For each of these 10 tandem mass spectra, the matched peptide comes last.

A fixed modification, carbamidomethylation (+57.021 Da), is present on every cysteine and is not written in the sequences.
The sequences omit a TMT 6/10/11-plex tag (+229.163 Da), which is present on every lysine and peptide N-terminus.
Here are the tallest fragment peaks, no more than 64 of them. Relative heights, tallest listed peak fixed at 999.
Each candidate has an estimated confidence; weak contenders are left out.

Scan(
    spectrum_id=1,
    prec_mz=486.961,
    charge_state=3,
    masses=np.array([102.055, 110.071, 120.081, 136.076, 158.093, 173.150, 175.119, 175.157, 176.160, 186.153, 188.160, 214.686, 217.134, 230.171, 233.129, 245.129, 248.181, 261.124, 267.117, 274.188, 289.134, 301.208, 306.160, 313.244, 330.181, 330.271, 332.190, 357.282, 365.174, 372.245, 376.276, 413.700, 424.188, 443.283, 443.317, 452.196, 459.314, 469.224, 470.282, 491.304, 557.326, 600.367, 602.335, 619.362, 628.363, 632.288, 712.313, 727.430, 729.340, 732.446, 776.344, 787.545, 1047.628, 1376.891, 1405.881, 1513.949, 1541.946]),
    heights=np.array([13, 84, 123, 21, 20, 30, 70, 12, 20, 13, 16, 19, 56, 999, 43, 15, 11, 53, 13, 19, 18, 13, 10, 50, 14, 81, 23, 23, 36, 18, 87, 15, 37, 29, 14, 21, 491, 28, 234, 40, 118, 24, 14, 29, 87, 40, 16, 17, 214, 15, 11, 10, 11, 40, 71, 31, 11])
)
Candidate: AAANAVLQDK
Conf.: highly likely, 90%
Source protein: Zinc finger protein 827 (ZNF827, Q17R98)
Peak labels: 230.171 [whole tag] | 301.208 [b1] | 372.245 [b2] | 376.276 [y1] | 443.283 [b3] | 491.304 [y2] | 557.326 [b4] | 600.367 [a5] | 602.335 [y3-17] | 619.362 [y3] | 628.363 [b5] | 727.430 [b6] | 732.446 [y4]

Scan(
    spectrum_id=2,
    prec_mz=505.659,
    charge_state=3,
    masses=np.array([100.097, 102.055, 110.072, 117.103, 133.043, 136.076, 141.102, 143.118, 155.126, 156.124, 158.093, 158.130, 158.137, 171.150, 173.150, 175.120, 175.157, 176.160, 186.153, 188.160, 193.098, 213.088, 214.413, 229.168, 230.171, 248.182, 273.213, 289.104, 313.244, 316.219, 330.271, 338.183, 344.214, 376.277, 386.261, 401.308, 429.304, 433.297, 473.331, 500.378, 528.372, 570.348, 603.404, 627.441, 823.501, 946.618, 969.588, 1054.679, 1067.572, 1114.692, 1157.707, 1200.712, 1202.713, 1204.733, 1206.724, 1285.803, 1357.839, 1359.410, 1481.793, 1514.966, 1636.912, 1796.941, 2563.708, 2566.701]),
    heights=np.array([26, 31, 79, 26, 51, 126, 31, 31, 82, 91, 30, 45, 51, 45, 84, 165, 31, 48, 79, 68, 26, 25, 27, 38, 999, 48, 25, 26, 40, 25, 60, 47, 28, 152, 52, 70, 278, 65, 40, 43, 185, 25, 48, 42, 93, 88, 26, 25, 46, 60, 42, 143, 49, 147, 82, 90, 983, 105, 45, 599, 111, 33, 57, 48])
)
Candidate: HSTKGLGK
Conf.: highly likely, 90%
Source protein: Poly [ADP-ribose] polymerase 2 (PARP2, Q9UGN5)
Peak labels: 110.072 [immonium H] | 230.171 [whole tag] | 376.277 [y1] | 433.297 [y2] | 528.372 [y3-18] | 570.348 [b7^2] | 603.404 [y4] | 969.588 [b5] | 1514.966 [precursor]

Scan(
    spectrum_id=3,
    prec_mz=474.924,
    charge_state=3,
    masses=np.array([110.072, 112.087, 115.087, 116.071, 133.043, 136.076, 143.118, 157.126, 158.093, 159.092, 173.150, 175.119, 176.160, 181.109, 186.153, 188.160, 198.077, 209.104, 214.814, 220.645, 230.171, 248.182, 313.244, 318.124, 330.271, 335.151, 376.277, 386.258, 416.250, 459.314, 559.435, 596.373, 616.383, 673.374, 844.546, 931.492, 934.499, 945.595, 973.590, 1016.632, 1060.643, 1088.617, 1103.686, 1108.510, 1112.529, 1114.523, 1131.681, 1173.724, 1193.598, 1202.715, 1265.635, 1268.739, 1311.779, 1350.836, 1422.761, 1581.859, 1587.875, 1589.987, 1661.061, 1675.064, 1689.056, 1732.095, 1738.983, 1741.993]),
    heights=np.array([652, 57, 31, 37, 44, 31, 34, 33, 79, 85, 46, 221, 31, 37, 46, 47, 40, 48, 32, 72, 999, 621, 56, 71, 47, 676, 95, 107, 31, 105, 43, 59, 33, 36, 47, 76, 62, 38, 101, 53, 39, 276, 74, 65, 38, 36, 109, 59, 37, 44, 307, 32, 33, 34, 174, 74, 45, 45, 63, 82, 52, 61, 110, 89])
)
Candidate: WKAEDCR
Conf.: highly likely, 95%
Source protein: EKC/KEOPS complex subunit LAGE3 (LAGE3, Q14657)
Peak labels: 112.087 [immonium R-17] | 133.043 [immonium C(cam)] | 158.093 [y1-17] | 159.092 [immonium W] | 175.119 [y1] | 230.171 [whole tag] | 318.124 [y2-17] | 335.151 [y2] | 416.250 [b1] | 673.374 [int. KAED] | 844.546 [b3] | 945.595 [a4] | 973.590 [b4] | 1088.617 [b5] | 1422.761 [precursor]

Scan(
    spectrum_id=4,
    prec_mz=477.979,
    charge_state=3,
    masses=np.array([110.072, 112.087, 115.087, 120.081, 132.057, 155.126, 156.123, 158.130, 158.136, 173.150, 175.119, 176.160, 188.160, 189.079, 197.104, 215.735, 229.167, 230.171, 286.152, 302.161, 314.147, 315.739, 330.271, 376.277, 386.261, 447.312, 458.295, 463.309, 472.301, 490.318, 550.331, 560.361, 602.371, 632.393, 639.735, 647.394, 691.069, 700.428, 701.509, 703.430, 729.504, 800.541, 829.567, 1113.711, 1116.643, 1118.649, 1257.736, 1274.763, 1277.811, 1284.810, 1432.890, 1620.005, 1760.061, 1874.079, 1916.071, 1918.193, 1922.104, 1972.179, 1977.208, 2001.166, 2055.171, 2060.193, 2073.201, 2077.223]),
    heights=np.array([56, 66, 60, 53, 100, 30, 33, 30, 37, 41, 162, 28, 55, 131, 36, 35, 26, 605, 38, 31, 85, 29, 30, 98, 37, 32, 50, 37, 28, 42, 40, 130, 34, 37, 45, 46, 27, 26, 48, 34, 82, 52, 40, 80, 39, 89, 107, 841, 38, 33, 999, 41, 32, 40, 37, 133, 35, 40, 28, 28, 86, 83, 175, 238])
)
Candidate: KAAAAAGGK
Conf.: highly likely, 90%
Source protein: Activator of basal transcription 1 (ABT1, Q9ULW3)
Peak labels: 230.171 [whole tag] | 376.277 [y1] | 472.301 [precursor-17^3] | 490.318 [y3] | 632.393 [y5] | 701.509 [a3] | 703.430 [y6] | 729.504 [b3] | 800.541 [b4]

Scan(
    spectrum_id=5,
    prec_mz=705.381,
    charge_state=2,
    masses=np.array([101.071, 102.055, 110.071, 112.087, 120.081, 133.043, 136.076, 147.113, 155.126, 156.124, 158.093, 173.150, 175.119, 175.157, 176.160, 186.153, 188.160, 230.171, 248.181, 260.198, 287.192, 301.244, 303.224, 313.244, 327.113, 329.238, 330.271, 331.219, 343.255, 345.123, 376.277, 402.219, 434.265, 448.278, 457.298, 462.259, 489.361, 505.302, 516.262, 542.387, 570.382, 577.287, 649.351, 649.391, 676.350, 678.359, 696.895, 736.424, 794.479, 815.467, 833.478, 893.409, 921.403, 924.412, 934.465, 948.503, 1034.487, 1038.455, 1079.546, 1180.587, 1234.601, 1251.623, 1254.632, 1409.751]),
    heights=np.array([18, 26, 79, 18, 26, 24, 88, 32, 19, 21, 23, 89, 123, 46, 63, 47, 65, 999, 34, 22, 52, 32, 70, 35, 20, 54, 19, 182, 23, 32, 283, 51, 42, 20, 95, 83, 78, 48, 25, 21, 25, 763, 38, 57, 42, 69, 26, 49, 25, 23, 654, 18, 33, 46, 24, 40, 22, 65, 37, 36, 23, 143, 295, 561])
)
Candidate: TMDPSCLK
Conf.: almost certain, 99%
Source protein: Histone acetyltransferase KAT7 (KAT7, O95251)
Peak labels: 133.043 [immonium C(cam)] | 230.171 [whole tag] | 303.224 [a1] | 327.113 [int. PSC-18] | 331.219 [b1] | 345.123 [int. PSC] | 376.277 [y1] | 434.265 [a2] | 462.259 [b2] | 489.361 [y2] | 577.287 [b3] | 649.391 [y3] | 736.424 [y4] | 815.467 [y5-18] | 833.478 [y5] | 893.409 [a6] | 921.403 [b6] | 948.503 [y6] | 1034.487 [b7] | 1079.546 [y7] | 1409.751 [precursor]

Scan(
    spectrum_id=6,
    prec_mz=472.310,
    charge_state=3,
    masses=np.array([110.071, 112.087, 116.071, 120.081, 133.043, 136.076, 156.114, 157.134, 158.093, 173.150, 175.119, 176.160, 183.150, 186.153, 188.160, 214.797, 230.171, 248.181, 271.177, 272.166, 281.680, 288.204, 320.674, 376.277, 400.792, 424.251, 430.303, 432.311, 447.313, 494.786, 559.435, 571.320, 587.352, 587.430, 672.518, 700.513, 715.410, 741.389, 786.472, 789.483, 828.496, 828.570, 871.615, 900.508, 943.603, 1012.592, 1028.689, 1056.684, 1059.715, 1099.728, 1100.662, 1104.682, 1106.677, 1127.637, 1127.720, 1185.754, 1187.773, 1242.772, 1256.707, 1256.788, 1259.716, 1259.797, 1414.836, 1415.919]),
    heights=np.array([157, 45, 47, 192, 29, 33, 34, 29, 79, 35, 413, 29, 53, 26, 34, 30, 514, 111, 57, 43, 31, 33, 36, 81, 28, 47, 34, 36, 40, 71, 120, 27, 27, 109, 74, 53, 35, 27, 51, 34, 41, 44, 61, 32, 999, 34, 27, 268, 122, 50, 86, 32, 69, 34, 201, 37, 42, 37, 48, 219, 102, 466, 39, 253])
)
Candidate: KIQDLAIR
Conf.: almost certain, 99%
Source protein: Unconventional myosin-XVIIIa (MYO18A, Q92614)
Peak labels: 112.087 [immonium R-17] | 158.093 [y1-17] | 175.119 [y1] | 230.171 [whole tag] | 271.177 [y2-17] | 288.204 [y2] | 559.435 [a1] | 587.352 [y5] | 587.430 [b1] | 672.518 [a2] | 700.513 [b2] | 715.410 [y6] | 828.496 [y7] | 828.570 [b3] | 943.603 [b4] | 1028.689 [a5] | 1056.684 [b5] | 1099.728 [a6] | 1127.720 [b6]

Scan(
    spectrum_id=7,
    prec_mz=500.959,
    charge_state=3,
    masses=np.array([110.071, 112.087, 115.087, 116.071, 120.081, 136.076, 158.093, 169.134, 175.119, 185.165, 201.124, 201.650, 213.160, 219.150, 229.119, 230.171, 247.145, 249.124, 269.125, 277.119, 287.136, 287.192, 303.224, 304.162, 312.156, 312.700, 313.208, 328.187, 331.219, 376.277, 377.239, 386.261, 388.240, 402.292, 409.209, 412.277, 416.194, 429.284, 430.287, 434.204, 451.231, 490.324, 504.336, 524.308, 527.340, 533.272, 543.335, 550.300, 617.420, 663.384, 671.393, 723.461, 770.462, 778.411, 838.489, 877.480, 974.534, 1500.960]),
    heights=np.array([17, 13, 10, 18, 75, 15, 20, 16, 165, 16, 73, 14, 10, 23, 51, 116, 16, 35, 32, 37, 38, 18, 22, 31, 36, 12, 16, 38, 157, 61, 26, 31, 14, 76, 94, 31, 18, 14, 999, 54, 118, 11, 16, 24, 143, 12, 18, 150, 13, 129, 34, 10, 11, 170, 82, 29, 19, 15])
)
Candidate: TVPPVDIVFER
Conf.: almost certain, 99%
Source protein: General transcription factor 3C polypeptide 1 (GTF3C1, Q12789)
Peak labels: 112.087 [immonium R-17] | 120.081 [immonium F] | 158.093 [y1-17] | 175.119 [y1] | 185.165 [int. IV-28] | 201.124 [int. DI-28] | 213.160 [int. IV] | 219.150 [int. VF-28] | 229.119 [int. DI] | 230.171 [whole tag] | 247.145 [int. VF] | 249.124 [int. FE-28] | 277.119 [int. FE] | 287.136 [y2-17] | 303.224 [a1] | 304.162 [y2] | 312.156 [int. PVD] | 328.187 [int. VDI] | 331.219 [b1] | 402.292 [a2] | 409.209 [int. PPVD] | 412.277 [b2-18] | 430.287 [b2] | 434.204 [y3-17] | 451.231 [y3] | 524.308 [int. PVDIV] | 527.340 [b3] | 533.272 [y4-17] | 550.300 [y4] | 663.384 [y5] | 723.461 [b5] | 778.411 [y6] | 838.489 [b6] | 877.480 [y7] | 974.534 [y8]

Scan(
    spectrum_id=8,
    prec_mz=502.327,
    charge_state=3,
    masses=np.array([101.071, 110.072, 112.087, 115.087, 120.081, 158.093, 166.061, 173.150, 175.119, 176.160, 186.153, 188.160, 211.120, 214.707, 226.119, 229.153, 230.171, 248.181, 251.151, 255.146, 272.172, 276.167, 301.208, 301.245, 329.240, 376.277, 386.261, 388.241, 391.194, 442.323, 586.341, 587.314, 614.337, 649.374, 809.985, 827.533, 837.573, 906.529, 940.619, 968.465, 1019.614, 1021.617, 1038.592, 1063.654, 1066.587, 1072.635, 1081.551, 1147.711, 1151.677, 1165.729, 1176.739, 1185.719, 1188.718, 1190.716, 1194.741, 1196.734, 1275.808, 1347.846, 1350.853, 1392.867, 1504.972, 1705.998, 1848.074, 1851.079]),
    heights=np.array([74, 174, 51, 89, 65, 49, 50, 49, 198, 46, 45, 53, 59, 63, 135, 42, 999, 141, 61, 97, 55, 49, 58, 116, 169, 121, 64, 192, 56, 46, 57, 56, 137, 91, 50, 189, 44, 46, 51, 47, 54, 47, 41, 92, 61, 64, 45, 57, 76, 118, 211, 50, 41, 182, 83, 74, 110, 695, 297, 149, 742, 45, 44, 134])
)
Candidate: VIGKGSEK
Conf.: highly likely, 90%
Source protein: Serine--tRNA ligase, cytoplasmic (SARS1, P49591)
Peak labels: 230.171 [whole tag] | 301.245 [a1] | 329.240 [b1] | 376.277 [y1] | 442.323 [b2] | 649.374 [y4] | 1063.654 [y6] | 1176.739 [y7] | 1504.972 [precursor]

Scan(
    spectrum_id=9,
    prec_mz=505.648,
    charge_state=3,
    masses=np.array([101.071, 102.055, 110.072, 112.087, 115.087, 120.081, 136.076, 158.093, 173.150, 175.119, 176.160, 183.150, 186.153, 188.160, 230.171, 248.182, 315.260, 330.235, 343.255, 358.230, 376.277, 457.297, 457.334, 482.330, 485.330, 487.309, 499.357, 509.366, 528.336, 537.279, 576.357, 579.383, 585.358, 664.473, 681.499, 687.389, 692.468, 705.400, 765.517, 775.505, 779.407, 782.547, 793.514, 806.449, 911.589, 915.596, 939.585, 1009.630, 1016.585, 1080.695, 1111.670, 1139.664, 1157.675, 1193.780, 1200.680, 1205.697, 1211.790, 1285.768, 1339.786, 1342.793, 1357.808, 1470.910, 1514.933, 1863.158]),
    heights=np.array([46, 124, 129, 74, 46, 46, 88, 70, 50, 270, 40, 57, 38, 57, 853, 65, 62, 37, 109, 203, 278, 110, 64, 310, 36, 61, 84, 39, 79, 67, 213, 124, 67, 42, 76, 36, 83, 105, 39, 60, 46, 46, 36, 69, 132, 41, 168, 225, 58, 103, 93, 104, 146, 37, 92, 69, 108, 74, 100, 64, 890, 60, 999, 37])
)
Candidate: IRPLTEAEK
Conf.: almost certain, 99%
Source protein: Nucleolar complex protein 3 homolog (NOC3L, Q8WTT2)
Peak labels: 102.055 [immonium E] | 112.087 [immonium R-17] | 230.171 [whole tag] | 315.260 [a1] | 343.255 [b1] | 376.277 [y1] | 482.330 [b2-17] | 487.309 [y2-18] | 499.357 [b2] | 576.357 [y3] | 579.383 [b3-17] | 687.389 [y4-18] | 692.468 [b4-17] | 705.400 [y4] | 793.514 [b5-17] | 806.449 [y5] | 911.589 [a6] | 939.585 [b6] | 1016.585 [y7] | 1111.670 [a8] | 1139.664 [b8] | 1514.933 [precursor]

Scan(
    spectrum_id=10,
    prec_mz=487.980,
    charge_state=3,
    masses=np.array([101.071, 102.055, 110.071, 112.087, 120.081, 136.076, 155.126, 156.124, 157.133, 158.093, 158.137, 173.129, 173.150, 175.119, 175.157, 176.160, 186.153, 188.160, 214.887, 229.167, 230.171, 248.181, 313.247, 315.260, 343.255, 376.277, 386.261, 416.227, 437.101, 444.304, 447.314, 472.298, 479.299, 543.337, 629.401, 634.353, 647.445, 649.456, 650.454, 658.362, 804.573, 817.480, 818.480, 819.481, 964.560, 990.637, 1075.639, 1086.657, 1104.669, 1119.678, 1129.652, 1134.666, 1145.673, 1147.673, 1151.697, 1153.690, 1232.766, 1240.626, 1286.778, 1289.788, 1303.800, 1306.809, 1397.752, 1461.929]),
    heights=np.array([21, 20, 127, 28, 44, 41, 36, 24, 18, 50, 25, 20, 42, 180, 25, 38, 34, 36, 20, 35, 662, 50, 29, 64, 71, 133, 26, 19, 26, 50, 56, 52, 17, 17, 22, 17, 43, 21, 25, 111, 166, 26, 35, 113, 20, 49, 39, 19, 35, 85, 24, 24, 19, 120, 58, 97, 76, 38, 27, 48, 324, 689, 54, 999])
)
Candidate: LEADKAK
Conf.: almost certain, 99%
Peak labels: 102.055 [immonium E] | 230.171 [whole tag] | 315.260 [a1] | 343.255 [b1] | 376.277 [y1] | 444.304 [a2] | 447.314 [y2] | 472.298 [b2] | 543.337 [b3] | 658.362 [b4] | 804.573 [y3] | 990.637 [y5] | 1086.657 [b6] | 1119.678 [y6] | 1461.929 [precursor]

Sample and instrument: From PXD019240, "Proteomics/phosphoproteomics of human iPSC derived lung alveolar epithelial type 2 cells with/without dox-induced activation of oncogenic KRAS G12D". The material is from Homo sapiens. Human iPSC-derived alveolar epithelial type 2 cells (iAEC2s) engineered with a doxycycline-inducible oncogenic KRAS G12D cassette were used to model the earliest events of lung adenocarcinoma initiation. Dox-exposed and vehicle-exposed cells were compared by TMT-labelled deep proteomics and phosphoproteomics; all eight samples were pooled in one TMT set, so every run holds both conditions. Digestion of the proteins employed trypsin. Acquisition was done on Q Exactive HF-X. Note that fragments of known charge are reported as if singly charged.